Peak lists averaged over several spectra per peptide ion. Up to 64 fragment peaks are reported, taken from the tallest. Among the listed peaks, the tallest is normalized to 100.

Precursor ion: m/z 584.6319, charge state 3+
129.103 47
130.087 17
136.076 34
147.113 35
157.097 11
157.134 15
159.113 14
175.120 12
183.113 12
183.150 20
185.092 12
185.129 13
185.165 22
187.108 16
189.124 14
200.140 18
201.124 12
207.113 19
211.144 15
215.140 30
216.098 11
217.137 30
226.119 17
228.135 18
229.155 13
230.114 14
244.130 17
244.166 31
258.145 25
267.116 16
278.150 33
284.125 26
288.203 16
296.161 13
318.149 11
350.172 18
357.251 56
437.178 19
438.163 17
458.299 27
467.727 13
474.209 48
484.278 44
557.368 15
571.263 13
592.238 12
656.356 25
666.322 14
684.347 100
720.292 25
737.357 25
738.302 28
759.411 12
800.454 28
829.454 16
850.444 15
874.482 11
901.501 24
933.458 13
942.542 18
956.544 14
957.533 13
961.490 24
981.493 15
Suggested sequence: QPNDPGEITNEVTPIK
Estimated probability: 99%
Next best: none
Modified residues: none
Molecular formula: C75H122N20O28
Theoretical neutral mass: 1750.8737 Da
Protein match: Quinoprotein glucose dehydrogenase (gcd, P15877)
Location: 207-222
Organism: Escherichia coli
Residues the ladder does not order: Q1-P2, N3-E7, N10-E11, P14-I15
Assigned peaks: {"147.113": "y1 +K", "357.251": "y3 +PI", "458.299": "y4 +T", "557.368": "y5 +V", "800.454": "y7 +NE", "901.501": "y8 +T", "226.119": "b2 +QP", "738.302": "b7", "129.103": "y1-H2O", "130.087": "y1-NH3", "437.178": "b4-H2O", "438.163": "b4-NH3", "592.238": "b6-NH3", "720.292": "b7-H2O", "284.125": "internal-PGE"}

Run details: The specimen is from Escherichia coli. Fragmentation: HCD.